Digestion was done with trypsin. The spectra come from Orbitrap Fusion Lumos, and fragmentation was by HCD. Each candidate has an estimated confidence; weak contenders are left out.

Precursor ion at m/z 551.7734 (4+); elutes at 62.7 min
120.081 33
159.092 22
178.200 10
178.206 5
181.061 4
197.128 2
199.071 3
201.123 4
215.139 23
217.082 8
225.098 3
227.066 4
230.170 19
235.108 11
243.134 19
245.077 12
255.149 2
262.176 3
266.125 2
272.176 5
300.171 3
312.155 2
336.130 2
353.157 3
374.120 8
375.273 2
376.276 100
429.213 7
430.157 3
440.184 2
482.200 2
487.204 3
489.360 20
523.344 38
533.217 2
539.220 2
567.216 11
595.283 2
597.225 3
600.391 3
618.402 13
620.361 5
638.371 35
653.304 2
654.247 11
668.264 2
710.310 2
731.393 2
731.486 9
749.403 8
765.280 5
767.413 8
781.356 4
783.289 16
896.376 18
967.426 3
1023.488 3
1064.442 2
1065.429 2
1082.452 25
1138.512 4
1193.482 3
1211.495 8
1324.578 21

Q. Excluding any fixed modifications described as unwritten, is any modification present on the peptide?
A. Yes, it bears a TMT 6/10/11-plex tag on K16.

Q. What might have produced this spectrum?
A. IEWLESHQDADIEDFK(tmt), 99%

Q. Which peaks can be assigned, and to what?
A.
  120.081 imm(F)
  159.092 imm(W)
  199.071 int(ES-H2O)
  215.139 a2+
  217.082 int(ES)
  225.098 int(SH)
  227.066 int(ED-H2O)
  230.170 tag ion
  243.134 b2+
  245.077 int(ED)
  262.176 y2++
  266.125 int(HQ)
  272.176 int(WL-CO)
  300.171 int(WL)
  353.157 int(SHQ)
  376.276 y1+
  429.213 b3+
  430.157 int(QDAD)
  482.200 int(ESHQ)
  523.344 y2+
  620.361 y3-H2O+
  638.371 y3+
  749.403 y4-H2O+
  767.413 y4+
  1023.488 b8+
  1138.512 b9+
  1324.578 b11+

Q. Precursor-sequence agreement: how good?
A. That is an error of +0.4 ppm, since the calculated m/z is 551.7732.

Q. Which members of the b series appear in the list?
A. b2, b3, b8, b9 and b11.

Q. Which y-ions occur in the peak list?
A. y1, y2, y3 and y4.